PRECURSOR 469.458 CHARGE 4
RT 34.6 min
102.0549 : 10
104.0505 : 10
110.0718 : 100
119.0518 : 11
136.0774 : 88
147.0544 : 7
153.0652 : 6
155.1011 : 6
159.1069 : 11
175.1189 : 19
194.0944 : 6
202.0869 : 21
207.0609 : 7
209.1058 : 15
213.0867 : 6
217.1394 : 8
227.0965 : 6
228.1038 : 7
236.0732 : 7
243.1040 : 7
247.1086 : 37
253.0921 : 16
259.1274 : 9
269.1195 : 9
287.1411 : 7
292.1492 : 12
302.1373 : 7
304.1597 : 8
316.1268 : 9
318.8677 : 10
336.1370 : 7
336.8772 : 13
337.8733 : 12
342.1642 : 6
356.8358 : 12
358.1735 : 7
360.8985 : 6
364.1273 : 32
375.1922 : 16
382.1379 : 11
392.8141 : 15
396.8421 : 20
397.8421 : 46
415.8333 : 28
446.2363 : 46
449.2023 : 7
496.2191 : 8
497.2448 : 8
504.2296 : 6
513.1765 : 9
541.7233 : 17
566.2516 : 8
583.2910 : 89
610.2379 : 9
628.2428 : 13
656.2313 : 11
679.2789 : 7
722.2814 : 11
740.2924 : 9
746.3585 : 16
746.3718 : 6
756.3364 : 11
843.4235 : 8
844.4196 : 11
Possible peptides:
1. EYEDHMLNPYHAAER - 0.99
Chemical formula: C81H115N23O27S
Matched intensity: 45%
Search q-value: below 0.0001
Protein match: Detergent sensitivity rescuer dtsR1 (Cgl0708, Q8NSG7)
Position in protein: 489-503
Protein's organism: Corynebacterium glutamicum
Matched peaks: 175.1189 = y1, 304.1597 = y2, 375.1922 = y3, 446.2363 = y4, 583.2910 = y5, 292.1492 = y5^2, 746.3585 = y6, 843.4235 = y7, 358.1735 = y3-NH3, 656.2313 = b5-H2O, 102.0549 = a1, 253.0921 = int. DH, 513.1765 = int. EDHM, 104.0505 = imm(M), 110.0718 = imm(H), 136.0774 = imm(Y)

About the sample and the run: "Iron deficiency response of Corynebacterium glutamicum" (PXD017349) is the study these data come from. Species of origin: Corynebacterium glutamicum ATCC 13032. The sample was digested using trypsin. Instrument: TripleTOF 6600.